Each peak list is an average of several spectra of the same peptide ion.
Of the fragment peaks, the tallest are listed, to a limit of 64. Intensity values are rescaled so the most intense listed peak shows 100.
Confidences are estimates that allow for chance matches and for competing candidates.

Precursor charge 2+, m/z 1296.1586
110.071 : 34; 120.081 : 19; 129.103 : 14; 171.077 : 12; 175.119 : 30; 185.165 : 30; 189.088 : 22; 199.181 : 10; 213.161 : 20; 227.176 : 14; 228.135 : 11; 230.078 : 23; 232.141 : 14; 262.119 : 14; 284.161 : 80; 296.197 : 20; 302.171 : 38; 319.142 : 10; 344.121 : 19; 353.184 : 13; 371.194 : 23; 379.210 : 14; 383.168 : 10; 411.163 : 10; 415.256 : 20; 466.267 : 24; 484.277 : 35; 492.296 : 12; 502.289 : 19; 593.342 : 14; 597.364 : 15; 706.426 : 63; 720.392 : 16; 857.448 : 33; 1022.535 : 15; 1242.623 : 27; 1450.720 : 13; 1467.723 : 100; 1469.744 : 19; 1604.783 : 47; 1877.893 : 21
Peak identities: 175.119 y1, 232.141 y2, 379.210 y3, 492.296 y4, 593.342 y5, 706.426 y6, 1022.535 y9, 1242.623 y11, 1467.723 y13, 1604.783 y14, 1877.893 y17, 189.088 b2, 302.171 b3, 415.256 b4, 502.289 b5, 171.077 b2-H2O, 284.161 b3-H2O, 484.277 b5-H2O, 597.364 b6-H2O, 185.165 int(LV-CO), 199.181 int(LL-CO), 213.161 int(LV), 227.176 int(LL), 230.078 int(ND), 411.163 int(TGDH), 110.071 H immonium, 120.081 F immonium
Proposed sequence: STLLSLVTGDHPQGYSNDLTLFGR
Confidence in the match: firm, 99%
Mods: none; Theoretical neutral mass: 2590.3027 Da; Bonds covered: 15 of 23; Protein match: ABC transporter ATP-binding protein ModF (modF, P31060); Location: 300-323; Organism: Escherichia coli

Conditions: The sample comes from Escherichia coli. The peptide ions were fragmented by HCD.